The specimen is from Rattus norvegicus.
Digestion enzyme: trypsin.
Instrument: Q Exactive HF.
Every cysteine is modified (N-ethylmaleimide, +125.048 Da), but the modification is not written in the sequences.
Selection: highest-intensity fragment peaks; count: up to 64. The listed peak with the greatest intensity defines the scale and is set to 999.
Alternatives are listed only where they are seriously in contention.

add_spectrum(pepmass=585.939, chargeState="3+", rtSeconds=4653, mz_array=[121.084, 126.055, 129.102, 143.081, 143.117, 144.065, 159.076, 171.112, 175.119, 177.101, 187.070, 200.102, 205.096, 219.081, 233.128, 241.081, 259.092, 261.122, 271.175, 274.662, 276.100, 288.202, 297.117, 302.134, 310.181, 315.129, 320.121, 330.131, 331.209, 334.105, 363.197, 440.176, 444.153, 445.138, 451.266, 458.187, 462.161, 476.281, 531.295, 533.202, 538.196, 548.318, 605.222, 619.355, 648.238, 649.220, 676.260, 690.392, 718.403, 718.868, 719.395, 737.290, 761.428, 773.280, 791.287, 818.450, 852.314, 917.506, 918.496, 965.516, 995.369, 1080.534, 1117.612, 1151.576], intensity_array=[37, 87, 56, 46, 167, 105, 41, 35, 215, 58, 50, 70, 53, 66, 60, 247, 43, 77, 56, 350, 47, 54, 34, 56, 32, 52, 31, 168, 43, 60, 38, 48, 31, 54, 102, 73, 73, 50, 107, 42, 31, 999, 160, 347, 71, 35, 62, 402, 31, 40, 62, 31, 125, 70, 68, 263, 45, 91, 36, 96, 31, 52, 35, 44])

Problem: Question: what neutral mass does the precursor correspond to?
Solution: Mass (neutral) 1754.795 Da, computed as (m/z − 1.00728) × 3.

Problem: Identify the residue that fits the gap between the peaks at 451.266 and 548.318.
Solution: For a gap of 97.052, the match is proline (P), with residue mass 97.053.

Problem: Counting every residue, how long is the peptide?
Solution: 16 residues in total.

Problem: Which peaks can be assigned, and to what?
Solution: int. AA at 143.081, b1+ at 144.065, int. DA-CO at 159.076, y1+ at 175.119, int. FG-CO at 177.101, int. DA at 187.070, int. AQ at 200.102, int. FG at 205.096, int. M(ox)A at 219.081, int. PY-CO at 233.128, b2-H2O+ at 241.081, b2+ at 259.092, int. PY at 261.122, y2-NH3+ at 271.175, y4++ at 274.662, int. QM(ox) at 276.100, y2+ at 288.202, a3+ at 302.134, y5++ at 310.181, int. DAQ at 315.129, int. DFG at 320.121, b3+ at 330.131, int. M(ox)AD at 334.105, b4-H2O+ at 440.176, y3+ at 451.266, b4+ at 458.187, int. DAQM(ox) at 462.161, y4-NH3+ at 531.295, y4+ at 548.318, b5+ at 605.222, y5+ at 619.355, b6+ at 676.260, y6+ at 690.392, y7+ at 761.428, b7-H2O+ at 773.280, b7+ at 791.287, y8+ at 818.450, y9+ at 965.516, b9+ at 995.369, y11+ at 1151.576

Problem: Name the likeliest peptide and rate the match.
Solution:
* (ac)-TDAQM(ox)ADFGAAAPYLR (prob. 99%)

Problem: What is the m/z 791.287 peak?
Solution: Peak m/z 791.287 -> b7+: the first 7 residues (TDAQMAD), charge 1+.